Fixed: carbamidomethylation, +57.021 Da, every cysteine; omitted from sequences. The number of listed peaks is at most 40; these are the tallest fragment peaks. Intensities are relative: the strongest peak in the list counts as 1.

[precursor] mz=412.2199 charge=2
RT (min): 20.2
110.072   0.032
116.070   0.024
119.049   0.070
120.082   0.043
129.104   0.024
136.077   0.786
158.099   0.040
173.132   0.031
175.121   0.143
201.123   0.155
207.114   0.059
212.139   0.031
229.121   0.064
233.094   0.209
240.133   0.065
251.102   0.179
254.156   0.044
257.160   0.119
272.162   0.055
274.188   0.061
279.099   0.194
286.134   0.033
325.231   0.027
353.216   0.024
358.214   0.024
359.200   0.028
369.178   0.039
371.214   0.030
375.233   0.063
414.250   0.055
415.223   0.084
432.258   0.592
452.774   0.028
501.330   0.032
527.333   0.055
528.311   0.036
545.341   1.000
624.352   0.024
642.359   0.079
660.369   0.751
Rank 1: DYLGTVR (0.95)
Mods: none
Chemical formula: C36H58N10O12
Monoisotopic mass: 822.4236 Da
Mass error: +2.0 ppm
Intensity explained: 66%
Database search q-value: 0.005
Protein match: Thioredoxin domain containing 11 (TXNDC11, G1TCS5)
Protein positions: 338-344
Observed mass: 822.425 Da
Assignments:
110.072   0.032 (unknown)
116.070   0.024 (unknown)
119.049   0.070 (unknown)
120.082   0.043 (unknown)
129.104   0.024 (unknown)
136.077   0.786 (imm. Y)
158.099   0.040 (unknown)
173.132   0.031 (unknown)
175.121   0.143 (y1)
201.123   0.155 (int TV)
207.114   0.059 (unknown)
212.139   0.031 (unknown)
229.121   0.064 (unknown)
233.094   0.209 (unknown)
240.133   0.065 (unknown)
251.102   0.179 (a2)
254.156   0.044 (unknown)
257.160   0.119 (y2-NH3)
272.162   0.055 (int LGT)
274.188   0.061 (y2)
279.099   0.194 (b2)
286.134   0.033 (unknown)
325.231   0.027 (unknown)
353.216   0.024 (unknown)
358.214   0.024 (y3-NH3)
359.200   0.028 (unknown)
369.178   0.039 (unknown)
371.214   0.030 (unknown)
375.233   0.063 (y3)
414.250   0.055 (y4-H2O)
415.223   0.084 (y4-NH3)
432.258   0.592 (y4)
452.774   0.028 (unknown)
501.330   0.032 (unknown)
527.333   0.055 (y5-H2O)
528.311   0.036 (y5-NH3)
545.341   1.000 (y5)
624.352   0.024 (unknown)
642.359   0.079 (unknown)
660.369   0.751 (unknown)

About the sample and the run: Species: Oryctolagus cuniculus. Sample details: strain: paternal line R; material: seminal plasma; extract: 1D SDS-PAGE gel slices, in-gel trypsin digest. Peptides were generated by digestion with trypsin. These spectra were measured on TripleTOF 5600.